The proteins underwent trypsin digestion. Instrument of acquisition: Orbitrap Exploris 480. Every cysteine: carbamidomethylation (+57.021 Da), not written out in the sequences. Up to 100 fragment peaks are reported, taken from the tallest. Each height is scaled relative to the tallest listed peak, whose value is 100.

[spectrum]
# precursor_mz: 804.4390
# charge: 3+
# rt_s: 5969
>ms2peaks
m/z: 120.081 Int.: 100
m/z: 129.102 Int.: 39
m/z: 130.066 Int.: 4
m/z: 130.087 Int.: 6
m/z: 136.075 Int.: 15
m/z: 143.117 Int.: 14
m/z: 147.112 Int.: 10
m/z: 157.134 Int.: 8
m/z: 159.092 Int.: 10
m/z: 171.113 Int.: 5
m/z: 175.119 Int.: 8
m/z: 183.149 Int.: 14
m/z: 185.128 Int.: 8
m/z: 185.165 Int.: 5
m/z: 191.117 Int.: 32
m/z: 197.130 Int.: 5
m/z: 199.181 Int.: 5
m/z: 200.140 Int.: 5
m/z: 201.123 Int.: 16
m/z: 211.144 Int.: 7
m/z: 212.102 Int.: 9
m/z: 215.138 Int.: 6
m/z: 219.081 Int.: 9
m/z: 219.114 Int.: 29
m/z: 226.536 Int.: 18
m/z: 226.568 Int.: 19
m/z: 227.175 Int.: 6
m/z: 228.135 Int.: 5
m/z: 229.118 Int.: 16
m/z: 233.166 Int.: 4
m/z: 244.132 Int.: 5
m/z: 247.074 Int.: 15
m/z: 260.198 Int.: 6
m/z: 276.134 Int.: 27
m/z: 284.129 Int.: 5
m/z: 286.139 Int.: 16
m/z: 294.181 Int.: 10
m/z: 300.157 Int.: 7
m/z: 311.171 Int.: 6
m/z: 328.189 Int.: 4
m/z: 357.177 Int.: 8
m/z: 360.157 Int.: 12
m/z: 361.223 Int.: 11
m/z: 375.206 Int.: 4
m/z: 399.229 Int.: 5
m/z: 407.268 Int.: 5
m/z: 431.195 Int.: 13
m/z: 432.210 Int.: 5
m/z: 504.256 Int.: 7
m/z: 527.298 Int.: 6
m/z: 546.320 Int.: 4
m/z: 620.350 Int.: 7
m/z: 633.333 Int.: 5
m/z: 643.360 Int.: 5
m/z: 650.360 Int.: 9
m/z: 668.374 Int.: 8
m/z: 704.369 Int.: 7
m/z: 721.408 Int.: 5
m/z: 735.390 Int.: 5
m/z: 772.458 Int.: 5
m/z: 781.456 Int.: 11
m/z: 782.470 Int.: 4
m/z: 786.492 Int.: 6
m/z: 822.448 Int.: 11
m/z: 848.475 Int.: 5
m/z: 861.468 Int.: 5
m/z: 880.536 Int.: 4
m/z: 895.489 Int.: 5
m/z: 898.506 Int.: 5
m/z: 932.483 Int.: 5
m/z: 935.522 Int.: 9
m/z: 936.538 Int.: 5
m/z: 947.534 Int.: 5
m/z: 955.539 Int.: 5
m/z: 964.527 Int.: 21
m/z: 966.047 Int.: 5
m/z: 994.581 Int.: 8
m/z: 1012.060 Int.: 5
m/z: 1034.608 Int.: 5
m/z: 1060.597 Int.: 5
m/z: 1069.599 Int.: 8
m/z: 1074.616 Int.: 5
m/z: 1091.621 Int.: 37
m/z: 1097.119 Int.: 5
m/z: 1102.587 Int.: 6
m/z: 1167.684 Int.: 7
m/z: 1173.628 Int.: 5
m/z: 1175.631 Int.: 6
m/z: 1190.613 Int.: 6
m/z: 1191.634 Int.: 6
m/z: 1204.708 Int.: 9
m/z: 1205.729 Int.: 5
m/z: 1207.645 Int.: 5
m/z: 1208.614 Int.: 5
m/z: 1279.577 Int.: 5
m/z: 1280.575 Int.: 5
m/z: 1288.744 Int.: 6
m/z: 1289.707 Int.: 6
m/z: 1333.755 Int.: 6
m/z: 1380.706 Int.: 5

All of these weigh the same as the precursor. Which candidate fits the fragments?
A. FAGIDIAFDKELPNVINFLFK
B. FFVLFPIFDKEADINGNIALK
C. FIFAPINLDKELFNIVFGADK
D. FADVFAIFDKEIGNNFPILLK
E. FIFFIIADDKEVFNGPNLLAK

Choice A, FAGIDIAFDKELPNVINFLFK. Ion matches (b and y): 15 for A, 3 for B, 1 for C, 4 for D and 3 for E.

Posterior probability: 99%
Assigned peaks: Imm-F (120.081), y1-H2O (129.102), y1-NH3 (130.087), y1 (147.112), a2 (191.117), b2 (219.114), b3 (276.134), int GID (286.139), y2 (294.181), int DIA (300.157), int PNV (311.171), int AGID (357.177), int INF (375.206), y3 (407.268), y9(2+) (546.320), y5 (668.374), y6 (781.456), y7 (880.536), y8 (994.581), y17(2+) (1012.060), y9-NH3 (1074.616), y9 (1091.621), y19(2+) (1097.119), y10 (1204.708), y11 (1333.755)